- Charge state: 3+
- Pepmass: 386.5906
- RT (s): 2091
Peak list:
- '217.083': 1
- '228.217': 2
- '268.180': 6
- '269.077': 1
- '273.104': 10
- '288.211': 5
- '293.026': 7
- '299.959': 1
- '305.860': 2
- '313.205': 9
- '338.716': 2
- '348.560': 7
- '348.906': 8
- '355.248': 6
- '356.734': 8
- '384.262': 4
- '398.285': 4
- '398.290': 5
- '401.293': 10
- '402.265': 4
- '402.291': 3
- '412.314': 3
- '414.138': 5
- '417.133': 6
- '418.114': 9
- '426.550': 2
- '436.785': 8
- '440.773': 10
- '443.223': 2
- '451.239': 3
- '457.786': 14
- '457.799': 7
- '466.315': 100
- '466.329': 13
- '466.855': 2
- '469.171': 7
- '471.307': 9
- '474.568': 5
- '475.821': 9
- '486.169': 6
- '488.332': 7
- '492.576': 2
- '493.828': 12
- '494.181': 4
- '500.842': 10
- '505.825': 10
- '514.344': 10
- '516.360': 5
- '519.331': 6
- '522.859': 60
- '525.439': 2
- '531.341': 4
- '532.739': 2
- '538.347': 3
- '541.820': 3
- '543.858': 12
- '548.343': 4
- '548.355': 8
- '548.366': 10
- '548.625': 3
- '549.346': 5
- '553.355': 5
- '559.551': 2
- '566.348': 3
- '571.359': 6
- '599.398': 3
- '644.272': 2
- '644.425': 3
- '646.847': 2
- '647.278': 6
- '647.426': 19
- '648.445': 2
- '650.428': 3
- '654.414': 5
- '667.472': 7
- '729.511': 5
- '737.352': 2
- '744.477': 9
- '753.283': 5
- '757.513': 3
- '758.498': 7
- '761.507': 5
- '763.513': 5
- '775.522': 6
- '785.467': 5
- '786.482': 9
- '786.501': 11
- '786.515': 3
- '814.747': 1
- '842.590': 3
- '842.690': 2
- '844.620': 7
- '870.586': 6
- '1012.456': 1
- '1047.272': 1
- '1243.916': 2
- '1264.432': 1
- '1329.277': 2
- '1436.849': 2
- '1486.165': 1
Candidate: [Acetyl]-ALKRVFLLR 0.99
Modifications: acetylation on the N-terminus | Molecular formula: C55H96N16O11 | Theoretical neutral mass: 1156.7444 Da | Share of listed intensity explained: 37% | Bond coverage: 6 of 8 | Source protein: Proline dehydrogenase 1, mitochondrial (Prodh, Q9WU79)
Fragment annotation: y8+++ at 348.906; y3-NH3 at 384.262; int(LKR) at 398.290; y3 at 401.293; y6++ at 402.265; y7-NH3++ at 457.799; y7++ at 466.315; y8-NH3++ at 514.344; y8++ at 522.859; int(KRVF) at 531.341; y4 at 548.355; y5 at 647.426; y6-NH3 at 786.501

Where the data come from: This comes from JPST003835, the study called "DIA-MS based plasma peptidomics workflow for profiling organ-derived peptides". Origin (species): Mus musculus. The sample: material: liver; extract: endogenous peptide extract. No protease was added before measurement. Instrument for these spectra: timsTOF HT.